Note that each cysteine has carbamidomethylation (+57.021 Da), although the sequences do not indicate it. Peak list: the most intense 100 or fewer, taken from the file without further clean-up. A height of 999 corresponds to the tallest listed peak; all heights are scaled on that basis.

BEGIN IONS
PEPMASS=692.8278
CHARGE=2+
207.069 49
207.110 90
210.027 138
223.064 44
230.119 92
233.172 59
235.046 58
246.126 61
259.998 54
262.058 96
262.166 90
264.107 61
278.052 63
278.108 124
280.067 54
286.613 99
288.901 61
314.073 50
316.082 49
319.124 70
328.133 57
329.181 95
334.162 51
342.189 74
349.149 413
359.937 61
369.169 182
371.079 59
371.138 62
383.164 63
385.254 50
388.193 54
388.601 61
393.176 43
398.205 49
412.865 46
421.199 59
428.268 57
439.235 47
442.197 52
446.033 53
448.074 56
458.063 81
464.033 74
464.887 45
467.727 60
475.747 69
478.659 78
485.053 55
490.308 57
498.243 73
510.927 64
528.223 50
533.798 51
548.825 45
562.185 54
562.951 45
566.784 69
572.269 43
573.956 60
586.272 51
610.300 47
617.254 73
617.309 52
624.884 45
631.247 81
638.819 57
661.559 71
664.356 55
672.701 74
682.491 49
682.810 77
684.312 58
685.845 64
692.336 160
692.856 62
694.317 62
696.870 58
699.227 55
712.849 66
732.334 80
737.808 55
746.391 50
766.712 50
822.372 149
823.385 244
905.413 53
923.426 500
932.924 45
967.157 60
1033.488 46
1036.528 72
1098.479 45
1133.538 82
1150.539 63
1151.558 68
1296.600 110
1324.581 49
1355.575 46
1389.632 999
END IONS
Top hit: AYNITGSYQPDR
ID confidence: good
Alternative assignments: none
Chemical formula: C60H89N17O21
Matched intensity: 19%
Backbone bonds with an ion: 4 of 11
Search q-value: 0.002
From protein: Transcription factor CSR2 (CSR2, Q12734)
Protein's organism: Saccharomyces cerevisiae
Residues the ladder does not order: A1-Y2, G6-R12
Peak assignments: 207.110 = a2 | 349.149 = b3 | 566.784 = y10-H2O^2 | 684.312 = p-NH3^2 | 822.372 = y7 | 905.413 = y8-H2O | 923.426 = y8 | 1133.538 = y10-NH3 | 1150.539 = y10 | 1296.600 = y11-NH3

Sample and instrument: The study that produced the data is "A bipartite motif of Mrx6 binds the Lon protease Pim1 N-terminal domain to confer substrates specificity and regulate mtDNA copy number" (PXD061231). The sample was sourced from Saccharomyces cerevisiae. Sample details: material: mitochondria. Enzyme used for proteolysis: trypsin. MS instrument: impact II. Processing: isotope clusters collapsed and converted to charge 1; other peaks left as measured.